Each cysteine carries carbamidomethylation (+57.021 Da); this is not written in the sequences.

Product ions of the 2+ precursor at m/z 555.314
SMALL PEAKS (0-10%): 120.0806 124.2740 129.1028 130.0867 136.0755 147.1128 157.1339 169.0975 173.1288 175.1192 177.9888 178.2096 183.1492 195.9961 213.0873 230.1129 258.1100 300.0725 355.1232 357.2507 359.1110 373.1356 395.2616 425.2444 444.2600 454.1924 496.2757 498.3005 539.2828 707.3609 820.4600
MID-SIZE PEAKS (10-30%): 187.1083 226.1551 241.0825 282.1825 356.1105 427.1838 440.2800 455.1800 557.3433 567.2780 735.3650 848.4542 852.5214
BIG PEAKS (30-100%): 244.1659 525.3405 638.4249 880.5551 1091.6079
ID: QEDVLPALPK
Confidence: 0.99
Alternative assignments: nothing close
Modifications: none | Molecular formula: C50H84N12O16 | Calculated monoisotopic mass: 1108.6128 Da | Intensity explained: 55% | Bond coverage: 7 of 9 | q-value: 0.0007 | Protein match: CDK-activating kinase assembly factor MAT1 (LOC113499156, A0A7E5W3V7) | Residues: 209-218 | Order taken from the database: Q1-E2, P6-A7
Identified fragments: y1-H2O = 129.10, y1-NH3 = 130.09, y1 = 147.11, internal-PA = 169.10, y2-H2O = 226.16, a2 = 230.11, b2-NH3 = 241.08, y2 = 244.17, b2 = 258.11, internal-LPA = 282.18, b3-H2O = 355.12, b3-NH3 = 356.11, y3 = 357.25, b3 = 373.14, b4-H2O = 454.19, b4-NH3 = 455.18, y5 = 525.34, b5-H2O = 567.28, y6 = 638.42, b7-H2O = 735.37, b8-H2O = 848.45, y8 = 852.52

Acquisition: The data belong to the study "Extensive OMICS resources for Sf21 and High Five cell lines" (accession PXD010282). Species in the dataset: Spodoptera frugiperda and Trichoplusia ni. The enzyme used for digestion was trypsin. Processing: isotope clusters collapsed and converted to charge 1; other peaks left as measured.